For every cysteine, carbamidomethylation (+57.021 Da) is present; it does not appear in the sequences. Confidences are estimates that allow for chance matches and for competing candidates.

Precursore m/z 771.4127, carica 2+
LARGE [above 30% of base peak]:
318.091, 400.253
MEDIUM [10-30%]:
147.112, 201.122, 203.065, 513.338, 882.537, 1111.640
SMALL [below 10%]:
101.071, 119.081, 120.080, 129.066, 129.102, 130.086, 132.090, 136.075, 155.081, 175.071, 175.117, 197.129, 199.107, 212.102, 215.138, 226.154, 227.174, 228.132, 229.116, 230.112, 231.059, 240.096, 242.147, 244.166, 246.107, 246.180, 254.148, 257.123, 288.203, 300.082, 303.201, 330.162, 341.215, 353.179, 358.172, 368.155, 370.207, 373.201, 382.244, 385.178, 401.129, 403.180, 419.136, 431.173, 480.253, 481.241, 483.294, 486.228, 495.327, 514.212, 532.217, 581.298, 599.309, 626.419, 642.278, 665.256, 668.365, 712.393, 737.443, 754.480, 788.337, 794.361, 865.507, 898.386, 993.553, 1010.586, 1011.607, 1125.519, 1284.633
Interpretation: SDDITQQQLLPGVK
Probability correct: 99%
PTMs: none | Elemental formula: C66H112N18O24 | Calculated monoisotopic mass: 1540.8097 Da | Intensity explained: 83% | Bonds covered: 12 of 13 | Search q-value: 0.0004 | Organism: Homo sapiens | Measured neutral mass: 1540.811 Da
Ions assigned: y1+ = 147.112, y2+ = 246.180, y3+ = 303.201, y4+ = 400.253, y5+ = 513.338, y6+ = 626.419, y7+ = 754.480, y8+ = 882.537, y9+ = 1010.586, y10+ = 1111.640, b2+ = 203.065, b3+ = 318.091, b4+ = 431.173, b5+ = 532.217, b7+ = 788.337, y1-H2O+ = 129.102, y1-NH3+ = 130.086, y4-H2O+ = 382.244, y8-NH3+ = 865.507, b3-H2O+ = 300.082, b5-H2O+ = 514.212, b8-H2O+ = 898.386, a2+ = 175.071, a4+ = 403.180, int(PG) = 155.081, int(IT-H2O) = 197.129, int(DI-CO) = 201.122, int(TQ-H2O) = 212.102, int(IT) = 215.138, int(LL) = 227.174, int(DI) = 229.116, int(TQ) = 230.112, int(DD) = 231.059, int(QL) = 242.147, int(PGV) = 254.148, int(QQ) = 257.123, int(DIT) = 330.162, int(TQQ) = 358.172, int(QQL) = 370.207, int(QQQ) = 385.178, int(TQQQ) = 486.228, imm Q = 101.071

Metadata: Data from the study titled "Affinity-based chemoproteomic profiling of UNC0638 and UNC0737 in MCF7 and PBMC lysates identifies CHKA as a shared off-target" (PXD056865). The biological source of the sample is Homo sapiens. Conditions of this sample: strain: peripheral blood mononuclear cells; material: whole cell lysate; extract: affinity pull-down on immobilised UNC0965 (biotinylated UNC0638). Protein digestion was performed with trypsin. Acquisition was done on Q Exactive. Charge deconvolution was applied to those fragments whose charge was readable.